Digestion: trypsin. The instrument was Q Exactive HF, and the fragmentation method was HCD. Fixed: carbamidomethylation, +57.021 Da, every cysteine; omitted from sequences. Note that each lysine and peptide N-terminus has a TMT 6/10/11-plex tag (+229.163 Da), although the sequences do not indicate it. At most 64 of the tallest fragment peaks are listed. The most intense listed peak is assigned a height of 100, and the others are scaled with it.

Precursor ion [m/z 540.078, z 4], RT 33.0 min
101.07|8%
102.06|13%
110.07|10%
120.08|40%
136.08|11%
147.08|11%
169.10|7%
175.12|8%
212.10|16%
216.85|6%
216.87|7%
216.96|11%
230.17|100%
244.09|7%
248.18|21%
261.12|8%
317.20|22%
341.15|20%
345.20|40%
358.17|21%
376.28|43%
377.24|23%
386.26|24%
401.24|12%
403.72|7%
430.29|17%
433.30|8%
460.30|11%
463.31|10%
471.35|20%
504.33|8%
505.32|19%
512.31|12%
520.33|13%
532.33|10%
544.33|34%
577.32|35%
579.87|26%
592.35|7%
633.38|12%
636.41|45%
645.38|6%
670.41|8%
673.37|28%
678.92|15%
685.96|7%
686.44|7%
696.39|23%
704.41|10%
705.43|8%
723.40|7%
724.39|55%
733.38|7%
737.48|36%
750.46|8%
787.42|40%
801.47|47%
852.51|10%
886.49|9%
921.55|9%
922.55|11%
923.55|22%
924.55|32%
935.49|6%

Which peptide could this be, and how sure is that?
SLNENVLKPAQEK
Reliability: 99%
Alternative assignments: none found

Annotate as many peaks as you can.
imm(Q) 101.07 | imm(E) 102.06 | whole tag 230.17 | b1 317.20 | y1 376.28 | y5^2 401.24 | b2 430.29 | y2 505.32 | b3 544.33 | y6^2 579.87 | y3 633.38 | y7^2 636.41 | b8-NH3^2 670.41 | b4 673.37 | b8^2 678.92 | y4 704.41 | b5 787.42 | y5 801.47 | b6 886.49

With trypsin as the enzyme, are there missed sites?
None present.

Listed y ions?
y1, y2, y3, y4, y5, y6 and y7.

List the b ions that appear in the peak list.
b1, b2, b3, b4, b5, b6 and b8.

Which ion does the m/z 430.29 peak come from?
For m/z 430.29, the assignment is b2: the first 2 residues (SL), charge 1+.